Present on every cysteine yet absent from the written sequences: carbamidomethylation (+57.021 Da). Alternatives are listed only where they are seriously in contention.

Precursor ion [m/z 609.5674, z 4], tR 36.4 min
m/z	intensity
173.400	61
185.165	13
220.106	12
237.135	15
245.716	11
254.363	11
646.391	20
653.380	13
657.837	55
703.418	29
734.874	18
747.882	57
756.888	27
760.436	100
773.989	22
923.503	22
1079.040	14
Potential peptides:
1. VHMSAIGHPLVGDPTYGGSSALLR (90%)
Modifications: none | Chemical formula: C107H171N31O32S | Error: -0.9 ppm | Matched intensity: 65% | Backbone bonds with an ion: 6 of 23 | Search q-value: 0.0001 | Protein match: Pseudouridine synthase (rluD, A0A0D8FUJ1) | Neutral mass: 2434.240 Da | Order not fixed by the main ion series: V1-H2, M3-D13, P14-T15, S19-R24
Fragment ions:
173.400	61	?
185.165	13	?
220.106	12	?
237.135	15	b2
245.716	11	?
254.363	11	?
646.391	20	y6
653.380	13	?
657.837	55	b13++
703.418	29	y7
734.874	18	?
747.882	57	b15-H2O++
756.888	27	b15++
760.436	100	y8
773.989	22	?
923.503	22	y9
1079.040	14	?

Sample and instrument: The sample was sourced from Ferrimicrobium acidiphilum DSM 19497. Sample details: run type: fraction series; strain: DSM 19497; material: cells; fraction: basic reverse phase fraction 02. Digest: trypsin. The spectra come from Orbitrap Fusion, and fragmentation was by HCD.